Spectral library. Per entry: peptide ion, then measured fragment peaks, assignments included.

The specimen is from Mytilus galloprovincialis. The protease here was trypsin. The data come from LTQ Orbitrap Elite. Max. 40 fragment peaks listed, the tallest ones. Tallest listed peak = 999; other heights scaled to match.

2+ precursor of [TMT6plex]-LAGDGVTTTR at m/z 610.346
110.071	58	?
158.093	110	y1-NH3
175.119	335	y1
188.159	94	?
203.102	65	?
230.170	686	whole tag
251.248	561	?
253.254	348	?
255.248	169	?
255.261	644	?
257.255	443	?
259.139	120	y2-NH3
259.262	179	?
259.274	999	?
276.166	74	y2
301.114	58	int. AGDG
315.259	138	a1
343.253	186	b1
372.186	78	?
414.290	64	b2
471.311	78	b3
586.340	171	b4
590.323	63	?
616.339	86	y6-H2O
634.352	613	y6
643.362	375	b5
714.435	125	a6
738.918	53	?
742.431	202	b6
789.899	57	?
806.398	82	y8
825.465	61	b7-H2O
877.432	121	y9
933.667	60	?
990.518	110	?
1018.533	93	?
1061.552	106	?
1062.557	725	?
1065.563	331	?
1107.104	56	?
How sure: very strong